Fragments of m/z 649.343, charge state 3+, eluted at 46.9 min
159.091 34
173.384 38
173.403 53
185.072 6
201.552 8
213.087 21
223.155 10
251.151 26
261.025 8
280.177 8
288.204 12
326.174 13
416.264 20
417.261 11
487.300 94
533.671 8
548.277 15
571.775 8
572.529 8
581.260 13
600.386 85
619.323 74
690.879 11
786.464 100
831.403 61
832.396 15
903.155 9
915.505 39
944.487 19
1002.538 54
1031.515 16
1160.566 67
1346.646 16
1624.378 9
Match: HLPAEAPDLSEWIAQLR
Estimated confidence: 99%
Modifications: none
Monoisotopic mass: 1945.0058 Da
Bond coverage: 11 of 16
Residues whose order the peaks leave open: H1-L2, P3-E5, P7-D8, L16-R17
Annotation:
- imm(W), 159.091
- PD internal, 213.087
- a(2), 223.155
- b(2), 251.151
- y(2), 288.204
- PDL internal, 326.174
- y(3), 416.264
- y(4), 487.300
- b(5), 548.277
- b(11)-H2O++, 571.775
- PAEAPD internal, 581.260
- y(5), 600.386
- b(6), 619.323
- y(12)-H2O++, 690.879
- y(6), 786.464
- b(8), 831.403
- y(7), 915.505
- b(9), 944.487
- y(8), 1002.538
- b(10), 1031.515
- b(11), 1160.566
- b(12), 1346.646

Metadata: Organism: Ferrimicrobium acidiphilum DSM 19497. Proteolysis was carried out with trypsin. How were the spectra acquired? On Orbitrap Fusion, using HCD.